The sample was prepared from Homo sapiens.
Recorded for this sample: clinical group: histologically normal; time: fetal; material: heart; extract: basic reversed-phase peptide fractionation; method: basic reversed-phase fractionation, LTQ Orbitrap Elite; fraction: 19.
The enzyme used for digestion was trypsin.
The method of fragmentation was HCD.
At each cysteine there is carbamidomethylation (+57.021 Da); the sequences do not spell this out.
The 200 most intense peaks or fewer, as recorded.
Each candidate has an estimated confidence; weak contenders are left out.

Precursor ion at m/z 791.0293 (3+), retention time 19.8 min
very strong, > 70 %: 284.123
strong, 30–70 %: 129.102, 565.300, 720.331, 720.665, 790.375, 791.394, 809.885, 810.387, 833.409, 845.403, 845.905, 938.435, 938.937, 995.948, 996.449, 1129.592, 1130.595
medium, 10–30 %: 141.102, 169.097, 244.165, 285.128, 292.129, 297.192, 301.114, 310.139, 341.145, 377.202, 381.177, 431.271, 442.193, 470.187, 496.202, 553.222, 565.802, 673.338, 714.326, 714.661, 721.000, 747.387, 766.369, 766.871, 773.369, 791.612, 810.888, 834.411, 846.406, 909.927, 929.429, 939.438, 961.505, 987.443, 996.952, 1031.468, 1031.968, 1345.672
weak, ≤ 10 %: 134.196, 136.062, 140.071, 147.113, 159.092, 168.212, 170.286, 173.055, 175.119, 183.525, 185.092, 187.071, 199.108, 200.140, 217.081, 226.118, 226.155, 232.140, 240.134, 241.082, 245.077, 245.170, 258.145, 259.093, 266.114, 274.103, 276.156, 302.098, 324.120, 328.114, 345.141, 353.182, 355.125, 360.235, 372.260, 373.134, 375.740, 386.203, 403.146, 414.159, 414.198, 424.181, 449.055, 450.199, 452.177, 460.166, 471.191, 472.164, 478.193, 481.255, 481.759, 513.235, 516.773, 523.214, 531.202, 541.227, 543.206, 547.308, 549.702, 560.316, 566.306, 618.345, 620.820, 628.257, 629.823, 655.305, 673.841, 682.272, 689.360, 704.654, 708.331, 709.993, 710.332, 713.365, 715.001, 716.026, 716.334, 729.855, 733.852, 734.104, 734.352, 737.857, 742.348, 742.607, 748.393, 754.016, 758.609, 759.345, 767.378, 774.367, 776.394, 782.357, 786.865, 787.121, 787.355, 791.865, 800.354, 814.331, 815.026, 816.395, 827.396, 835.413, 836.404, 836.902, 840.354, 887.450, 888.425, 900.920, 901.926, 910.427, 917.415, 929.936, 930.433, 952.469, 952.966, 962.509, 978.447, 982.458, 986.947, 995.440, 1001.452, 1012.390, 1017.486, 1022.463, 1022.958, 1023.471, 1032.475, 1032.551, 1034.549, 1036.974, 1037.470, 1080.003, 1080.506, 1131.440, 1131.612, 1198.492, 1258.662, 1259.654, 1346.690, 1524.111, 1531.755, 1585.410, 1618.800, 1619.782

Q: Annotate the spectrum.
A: 175.119 [y1]; 232.140 [y2]; 360.235 [y3]; 431.271 [y4]; 560.316 [y5]; 689.360 [y6]; 776.394 [y7]; 833.409 [y8]; 961.505 [y9]; 481.255 [y9^2]; 1032.551 [y10]; 516.773 [y10^2]; 1129.592 [y11]; 565.300 [y11^2]; 629.823 [y12^2]; 1345.672 [y13]; 673.338 [y13^2]; 737.857 [y14^2]; 766.369 [y15^2]; 809.885 [y16^2]; 845.403 [y17^2]; 909.927 [y18^2]; 938.435 [y19^2]; 995.948 [y20^2]; 1031.468 [y21^2]; 1080.003 [y22^2]; 720.331 [y22^3]; 754.016 [y23^3]; 310.139 [b3]; 381.177 [b4]; 496.202 [b5]; 553.222 [b6]; 682.272 [b7]; 620.820 [y12-H2O^2]; 836.404 [y17-H2O^2]; 900.920 [y18-H2O^2]; 929.429 [y19-H2O^2]; 986.947 [y20-H2O^2]; 987.443 [y20-NH3^2]; 1022.463 [y21-H2O^2]; 292.129 [b3-H2O]; 478.193 [b5-H2O]; 185.092 [a2]; 353.182 [a4]; 141.102 [internal PA-CO]; 169.097 [internal PA]; 173.055 [internal DG]; 187.071 [internal AD]; 199.108 [internal TP]; 200.140 [internal AK]; 217.081 [internal ES]; 241.082 [internal EE-H2O]; 259.093 [internal EE]; 274.103 [internal SGE]; 284.123 [internal PAD]; 297.192 [internal PAK]; 302.098 [internal DGE]; 341.145 [internal PADG]; 345.141 [internal GEAS]; 373.134 [internal ADGE]; 386.203 [internal EAKG]; 403.146 [internal GESE]; 470.187 [internal PADGE]; 541.227 [internal PADGEA]; 285.128 [internal PAD iso1]; 471.191 [internal PADGE iso1]; 481.759 [y9^2 iso1]; 565.802 [y11^2 iso1]; 566.306 [y11^2 iso2]; 673.841 [y13^2 iso1]; 720.665 [y22^3 iso1]; 721.000 [y22^3 iso2]; 766.871 [y15^2 iso1]; 767.378 [y15^2 iso2]; 810.387 [y16^2 iso1]; 810.888 [y16^2 iso2]; 834.411 [y8 iso1]; 835.413 [y8 iso2]; 836.902 [y17-H2O^2 iso1]; 845.905 [y17^2 iso1]; 846.406 [y17^2 iso2]; 910.427 [y18^2 iso1]; 929.936 [y19-H2O^2 iso1]; 930.433 [y19-H2O^2 iso2]; 938.937 [y19^2 iso1]; 939.438 [y19^2 iso2]; 962.509 [y9 iso1]; 996.449 [y20^2 iso1]; 996.952 [y20^2 iso2]; 1022.958 [y21-H2O^2 iso1]; 1031.968 [y21^2 iso1]; 1032.475 [y21^2 iso2]; 1080.506 [y22^2 iso1]; 1130.595 [y11 iso1]

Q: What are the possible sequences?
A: (pyro)-QTPADGEASGESEPAKGSEEAKGR [99%]